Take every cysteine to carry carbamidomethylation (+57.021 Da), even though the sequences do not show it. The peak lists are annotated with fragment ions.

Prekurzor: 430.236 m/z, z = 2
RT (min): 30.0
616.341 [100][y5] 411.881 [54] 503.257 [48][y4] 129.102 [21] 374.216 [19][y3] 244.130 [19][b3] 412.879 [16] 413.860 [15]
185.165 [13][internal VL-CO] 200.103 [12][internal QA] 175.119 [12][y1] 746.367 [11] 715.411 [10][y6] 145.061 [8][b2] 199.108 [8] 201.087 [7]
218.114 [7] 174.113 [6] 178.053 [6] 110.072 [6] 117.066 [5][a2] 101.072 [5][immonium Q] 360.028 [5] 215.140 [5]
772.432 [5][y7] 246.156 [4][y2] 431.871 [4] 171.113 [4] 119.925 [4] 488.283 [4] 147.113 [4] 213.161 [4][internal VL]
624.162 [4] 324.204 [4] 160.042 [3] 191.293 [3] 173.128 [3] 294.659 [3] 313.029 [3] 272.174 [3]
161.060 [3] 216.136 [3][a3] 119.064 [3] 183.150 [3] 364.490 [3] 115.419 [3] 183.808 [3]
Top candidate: SGVLEQAR, probability 0.99
PTMs: none; Chemical formula: C35H62N12O13; Matched intensity: 53%; Cleavages seen: 7 of 7; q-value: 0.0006; Observed mass: 858.457 Da

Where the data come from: Digestion was done with trypsin. Instrument: Q Exactive; fragmentation: HCD.